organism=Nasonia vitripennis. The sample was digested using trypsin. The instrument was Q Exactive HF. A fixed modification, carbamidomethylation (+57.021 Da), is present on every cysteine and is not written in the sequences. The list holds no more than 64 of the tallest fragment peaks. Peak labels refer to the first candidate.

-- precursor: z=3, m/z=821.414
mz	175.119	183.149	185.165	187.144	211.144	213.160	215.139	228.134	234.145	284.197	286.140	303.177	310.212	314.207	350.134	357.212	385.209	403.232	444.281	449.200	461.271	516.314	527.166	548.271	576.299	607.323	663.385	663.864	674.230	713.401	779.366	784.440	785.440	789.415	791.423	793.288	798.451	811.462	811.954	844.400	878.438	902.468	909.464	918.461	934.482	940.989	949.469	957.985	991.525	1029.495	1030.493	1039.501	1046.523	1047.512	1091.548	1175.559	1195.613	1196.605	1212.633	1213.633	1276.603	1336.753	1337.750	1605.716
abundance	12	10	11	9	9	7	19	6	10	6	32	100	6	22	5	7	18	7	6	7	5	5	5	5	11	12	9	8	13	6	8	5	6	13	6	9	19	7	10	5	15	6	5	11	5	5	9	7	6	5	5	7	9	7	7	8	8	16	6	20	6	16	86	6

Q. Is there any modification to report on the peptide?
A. No, none.

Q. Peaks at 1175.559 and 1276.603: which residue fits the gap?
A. The gap equals 101.044 and corresponds to threonine (T), which has a residue mass of 101.048.

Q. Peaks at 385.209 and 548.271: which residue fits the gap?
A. gap=163.062; residue=tyrosine (Y); residue mass=163.063

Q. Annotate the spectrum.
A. 234.15 [y2 +SK], 461.27 [y4 +NI], 576.30 [y5 +D], 789.42 [y7 +NV], 918.46 [y8 +E], 1046.52 [y9 +Q], 1175.56 [y10 +E], 1276.60 [y11 +T], 1605.72 [y14 +NTN], 909.46 [y16^2 +IV], 957.99 [y17^2 +P], 1039.50 [y18^2 +Y], 286.14 [b3 +ADV], 385.21 [b4 +V], 548.27 [b5 +Y], 1029.50 [y9-NH3], 844.40 [y15-NH3^2], 949.47 [y17-NH3^2], 1030.49 [y18-H2O^2], 357.21 [a4], 310.21 [int(PIV)]

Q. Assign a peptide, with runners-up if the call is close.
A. ADVVYPIVNTNTEQENVDNISK (strong, 90%)

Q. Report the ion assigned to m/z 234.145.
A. m/z 234.145 is assigned as y2, that is, the last 2 residues (SK), charge 1+.

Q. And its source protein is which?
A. Sorbitol dehydrogenase (A0A7M7Q3E8), residues 214 to 235; number of other genes with the same peptide: 2.

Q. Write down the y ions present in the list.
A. y2, y4, y5, y7, y8, y9, y10, y11, y14, y16, y17 and y18.

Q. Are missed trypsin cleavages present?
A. There are none.